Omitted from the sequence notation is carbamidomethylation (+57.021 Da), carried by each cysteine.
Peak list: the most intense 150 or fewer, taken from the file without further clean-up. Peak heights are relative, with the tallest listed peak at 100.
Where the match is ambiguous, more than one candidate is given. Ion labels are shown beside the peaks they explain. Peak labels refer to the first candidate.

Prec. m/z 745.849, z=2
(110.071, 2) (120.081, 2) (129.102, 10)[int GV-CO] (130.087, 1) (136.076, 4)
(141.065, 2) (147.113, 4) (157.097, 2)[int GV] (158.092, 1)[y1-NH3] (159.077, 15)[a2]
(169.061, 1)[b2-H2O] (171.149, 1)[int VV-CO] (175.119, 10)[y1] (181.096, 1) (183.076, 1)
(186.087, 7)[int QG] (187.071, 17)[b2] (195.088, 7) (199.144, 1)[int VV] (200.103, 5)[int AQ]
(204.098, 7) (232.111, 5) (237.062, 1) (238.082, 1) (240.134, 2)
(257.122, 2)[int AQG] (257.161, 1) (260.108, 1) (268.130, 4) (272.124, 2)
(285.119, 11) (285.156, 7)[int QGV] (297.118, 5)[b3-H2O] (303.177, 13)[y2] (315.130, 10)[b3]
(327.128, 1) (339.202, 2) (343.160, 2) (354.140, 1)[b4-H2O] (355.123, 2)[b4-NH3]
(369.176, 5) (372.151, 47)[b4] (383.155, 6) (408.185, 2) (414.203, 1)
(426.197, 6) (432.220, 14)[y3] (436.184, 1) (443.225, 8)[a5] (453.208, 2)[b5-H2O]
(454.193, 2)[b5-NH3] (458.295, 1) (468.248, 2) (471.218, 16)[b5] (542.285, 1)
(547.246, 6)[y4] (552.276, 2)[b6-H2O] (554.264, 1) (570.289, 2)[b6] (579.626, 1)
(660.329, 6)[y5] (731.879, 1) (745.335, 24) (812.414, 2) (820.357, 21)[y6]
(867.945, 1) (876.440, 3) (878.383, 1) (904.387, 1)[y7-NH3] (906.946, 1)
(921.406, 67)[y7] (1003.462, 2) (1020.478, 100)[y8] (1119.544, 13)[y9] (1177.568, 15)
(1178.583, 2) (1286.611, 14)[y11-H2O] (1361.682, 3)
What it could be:
  DAQGVVTCLDEQR (confidence 99%)
Mods: only the fixed ones
Explained intensity: 74%
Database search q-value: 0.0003
Source protein: E1 ubiquitin-activating enzyme (NEMVEDRAFT_v1g129964, A7SSG6)
Protein positions: 180-192
Measured neutral mass: 1489.683 Da
Order not shown by the fragments: D1-A2

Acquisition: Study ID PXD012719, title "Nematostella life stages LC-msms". The sample was taken from Nematostella vectensis. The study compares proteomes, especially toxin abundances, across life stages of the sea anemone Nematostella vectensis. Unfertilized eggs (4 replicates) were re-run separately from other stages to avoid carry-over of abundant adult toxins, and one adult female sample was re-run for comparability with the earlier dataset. Digestion enzyme: trypsin. Which instrument? Q Exactive. Fragment m/z values are singly charged equivalents where a charge could be assigned, and as recorded otherwise.